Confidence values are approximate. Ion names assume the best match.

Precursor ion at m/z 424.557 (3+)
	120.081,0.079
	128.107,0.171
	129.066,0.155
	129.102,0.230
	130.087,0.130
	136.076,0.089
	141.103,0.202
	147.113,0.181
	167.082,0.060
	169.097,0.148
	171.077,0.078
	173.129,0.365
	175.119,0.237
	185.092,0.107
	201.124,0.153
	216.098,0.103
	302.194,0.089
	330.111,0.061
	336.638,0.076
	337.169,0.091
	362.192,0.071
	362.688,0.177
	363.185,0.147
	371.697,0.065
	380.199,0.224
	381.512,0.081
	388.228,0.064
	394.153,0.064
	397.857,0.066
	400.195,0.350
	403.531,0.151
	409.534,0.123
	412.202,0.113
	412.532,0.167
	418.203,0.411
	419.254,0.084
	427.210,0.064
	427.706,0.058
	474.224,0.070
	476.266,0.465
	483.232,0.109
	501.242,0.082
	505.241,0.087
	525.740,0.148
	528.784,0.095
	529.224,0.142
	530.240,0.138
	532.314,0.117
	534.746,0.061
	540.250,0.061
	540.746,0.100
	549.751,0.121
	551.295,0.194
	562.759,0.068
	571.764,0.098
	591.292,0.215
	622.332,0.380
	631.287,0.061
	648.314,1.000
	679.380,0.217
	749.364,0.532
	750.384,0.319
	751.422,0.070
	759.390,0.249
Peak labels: 175.119 y1, 388.228 y3, 551.295 y4, 622.332 y5, 759.390 y6, 380.199 y6^2, 528.784 y9^2, 216.098 b2, 136.076 Y immonium
Proposed peptide: TNPSIHAYVNR
Match confidence: high
Modifications: none
Monoisotopic mass: 1270.6418 Da
Matched intensity: 16%
Bond coverage: 6 of 10
Order not fixed by the main ion series: T1-N2, P3-I5, V9-N10
Probably mixed in: VTGDGLMR, charge 2, m/z 424.72; its peaks: 201.124 b2, 476.266 y4, 591.292 y5, 648.314 y6, 749.364 y7

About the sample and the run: Sample organism: Moorella thermoacetica ATCC 39073. Sample details: strain: ATCC 39073. Cleaved with trypsin. These are HCD spectra acquired on Orbitrap Fusion Lumos.